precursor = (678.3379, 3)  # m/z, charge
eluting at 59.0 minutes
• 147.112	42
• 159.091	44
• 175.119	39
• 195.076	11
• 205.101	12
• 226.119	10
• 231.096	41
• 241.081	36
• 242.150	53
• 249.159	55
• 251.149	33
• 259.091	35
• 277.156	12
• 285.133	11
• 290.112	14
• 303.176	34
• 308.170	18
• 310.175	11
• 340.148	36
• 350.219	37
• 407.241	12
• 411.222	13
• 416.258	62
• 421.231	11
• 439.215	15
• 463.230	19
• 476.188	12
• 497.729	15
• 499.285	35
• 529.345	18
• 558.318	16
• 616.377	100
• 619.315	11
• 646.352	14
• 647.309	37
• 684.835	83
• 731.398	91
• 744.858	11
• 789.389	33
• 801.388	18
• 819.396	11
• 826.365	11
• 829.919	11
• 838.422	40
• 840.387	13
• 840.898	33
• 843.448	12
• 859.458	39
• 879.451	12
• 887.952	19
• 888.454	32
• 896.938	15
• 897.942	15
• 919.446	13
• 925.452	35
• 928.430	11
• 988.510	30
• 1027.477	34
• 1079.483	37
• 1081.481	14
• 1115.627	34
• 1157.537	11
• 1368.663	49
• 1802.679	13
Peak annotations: y1 at 175.12, a2 at 231.10, b2-H2O at 241.08, internal LQ at 242.15, b2 at 259.09, y2 at 303.18, internal VAH at 308.17, b3-H2O at 340.15, internal VVAH at 407.24, y3 at 416.26, y7-H2O++ at 421.23, b4-H2O at 439.22, y4 at 529.35, y5 at 616.38, b6-H2O at 647.31, y12++ at 684.84, y6 at 731.40, y13-NH3++ at 744.86, b8-H2O at 801.39, b8 at 819.40, y15-NH3++ at 829.92, y15++ at 838.42, y7 at 859.46, y16-NH3++ at 879.45, y16++ at 887.95, y16++ 13C at 888.45, y8 at 988.51, b10-H2O at 1027.48, y12 at 1368.66
Putative peptide: EEVVAHPGPEEQDSLLQR
Confidence: 99%
Calculated mass: 2031.9861 Da; Matched intensity: 59%; Species: Homo sapiens; Order not fixed by the main ion series: V4-H6, P7-G8, P9-E10

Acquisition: The sample material stems from Homo sapiens. Sample details: strain: K562; treatment: none (nuclear proteome); extract: nuclear extract, FASP digest; method: label-free, SAX fractionation; fraction: SAX pH 5. The protein sample was treated with trypsin for digestion. The experiment used HCD for fragmentation.